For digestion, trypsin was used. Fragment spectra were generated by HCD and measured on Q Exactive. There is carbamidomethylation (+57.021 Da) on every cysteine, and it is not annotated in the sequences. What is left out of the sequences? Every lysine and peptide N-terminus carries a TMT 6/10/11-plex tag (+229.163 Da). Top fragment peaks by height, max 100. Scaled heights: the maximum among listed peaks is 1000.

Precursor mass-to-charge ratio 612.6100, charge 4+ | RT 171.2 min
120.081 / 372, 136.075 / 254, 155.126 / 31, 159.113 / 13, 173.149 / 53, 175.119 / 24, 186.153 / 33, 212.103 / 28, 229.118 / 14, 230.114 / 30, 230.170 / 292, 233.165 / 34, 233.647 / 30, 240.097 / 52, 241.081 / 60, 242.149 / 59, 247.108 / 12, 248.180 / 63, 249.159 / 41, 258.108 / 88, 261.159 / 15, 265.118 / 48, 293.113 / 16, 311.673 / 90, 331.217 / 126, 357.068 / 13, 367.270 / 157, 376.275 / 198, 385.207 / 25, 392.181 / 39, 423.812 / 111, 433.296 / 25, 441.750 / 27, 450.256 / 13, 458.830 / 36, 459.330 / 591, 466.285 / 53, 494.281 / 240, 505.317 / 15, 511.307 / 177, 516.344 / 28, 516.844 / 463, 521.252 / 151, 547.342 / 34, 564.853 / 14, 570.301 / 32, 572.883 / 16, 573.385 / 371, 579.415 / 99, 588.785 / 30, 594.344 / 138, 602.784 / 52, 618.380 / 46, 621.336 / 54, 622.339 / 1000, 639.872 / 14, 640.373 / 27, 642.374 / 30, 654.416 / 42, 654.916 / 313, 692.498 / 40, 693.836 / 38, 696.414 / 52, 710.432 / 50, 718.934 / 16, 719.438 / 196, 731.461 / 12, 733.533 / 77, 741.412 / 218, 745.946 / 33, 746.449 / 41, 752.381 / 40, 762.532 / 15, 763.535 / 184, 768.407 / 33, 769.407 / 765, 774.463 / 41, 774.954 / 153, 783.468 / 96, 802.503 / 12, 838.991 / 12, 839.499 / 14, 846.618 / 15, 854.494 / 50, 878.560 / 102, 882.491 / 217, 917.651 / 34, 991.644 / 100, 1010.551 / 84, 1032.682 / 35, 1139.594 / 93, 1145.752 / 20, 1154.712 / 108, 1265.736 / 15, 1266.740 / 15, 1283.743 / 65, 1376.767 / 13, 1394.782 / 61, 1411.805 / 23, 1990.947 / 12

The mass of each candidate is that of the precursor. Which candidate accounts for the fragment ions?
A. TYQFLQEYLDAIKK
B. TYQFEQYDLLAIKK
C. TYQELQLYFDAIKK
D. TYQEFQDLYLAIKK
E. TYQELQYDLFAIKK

A (TYQFLQEYLDAIKK). For the b and y ions, the match counts are 20 for A, 11 for B, 12 for C, 10 for D and 10 for E.

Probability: 0.99
Identified fragments: 120.081 = imm(F) | 136.075 = imm(Y) | 229.118 = LD internal | 230.114 = QE-CO internal | 230.170 = intact tag | 233.165 = FL-CO internal | 240.097 = QE-H2O internal | 242.149 = LQ internal | 258.108 = QE internal | 261.159 = FL internal | 265.118 = EY-CO internal | 293.113 = EY internal | 331.217 = b1 | 367.270 = y2²⁺ | 376.275 = y1 | 392.181 = YLD internal | 423.812 = y3²⁺ | 459.330 = y4²⁺ | 466.285 = a2 | 494.281 = b2 | 516.844 = y5²⁺ | 573.385 = y6²⁺ | 594.344 = a3 | 622.339 = b3 | 654.916 = y7²⁺ | 710.432 = y8-H2O²⁺ | 719.438 = y8²⁺ | 733.533 = y2 | 741.412 = a4 | 752.381 = b4-NH3 | 769.407 = b4 | 774.463 = y9-H2O²⁺ | 774.954 = y9-NH3²⁺ | 783.468 = y9²⁺ | 846.618 = y3 | 854.494 = a5 | 882.491 = b5 | 917.651 = y4 | 1010.551 = b6 | 1032.682 = y5 | 1139.594 = b7